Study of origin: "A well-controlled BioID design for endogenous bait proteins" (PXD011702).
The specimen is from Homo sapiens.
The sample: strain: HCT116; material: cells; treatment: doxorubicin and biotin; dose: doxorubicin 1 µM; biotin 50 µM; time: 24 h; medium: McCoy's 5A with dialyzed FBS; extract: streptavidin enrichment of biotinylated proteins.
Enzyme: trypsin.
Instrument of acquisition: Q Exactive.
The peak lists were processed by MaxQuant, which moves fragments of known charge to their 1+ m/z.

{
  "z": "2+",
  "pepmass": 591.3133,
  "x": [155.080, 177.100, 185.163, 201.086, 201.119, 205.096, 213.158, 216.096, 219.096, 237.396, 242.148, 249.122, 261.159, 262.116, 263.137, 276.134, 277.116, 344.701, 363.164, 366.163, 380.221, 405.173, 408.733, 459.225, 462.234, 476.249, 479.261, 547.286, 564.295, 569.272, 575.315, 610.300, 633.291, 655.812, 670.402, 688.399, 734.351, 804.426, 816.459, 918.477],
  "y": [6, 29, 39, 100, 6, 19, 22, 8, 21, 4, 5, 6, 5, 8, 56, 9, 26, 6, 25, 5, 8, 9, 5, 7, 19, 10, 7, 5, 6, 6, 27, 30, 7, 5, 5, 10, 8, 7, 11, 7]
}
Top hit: IVTNFLAGFEA
ID confidence: 99%
PTMs: none; Elemental formula: C56H84N12O16; Precursor mass error: -0.7 ppm; Backbone bonds with an ion: 5 of 10; Organism: Homo sapiens
Peak identities: 219.10 (y_2 +EA), 366.16 (y_3 +F), 213.16 (b_2 +IV), 575.32 (b_5 +TNF), 688.40 (b_6 +L), 816.46 (b_8 +AG), 201.09 (y_2-H2O), 405.17 (y_4-H2O), 185.16 (a_2), 177.10 (internal GF-CO), 205.10 (internal GF), 216.10 (internal TN), 242.15 (internal LAG), 249.12 (internal FE-CO), 261.16 (internal FL), 262.12 (internal NF), 276.13 (internal AGF), 277.12 (internal FE), 363.16 (internal TNF), 462.23 (internal VTNF), 476.25 (internal TNFL)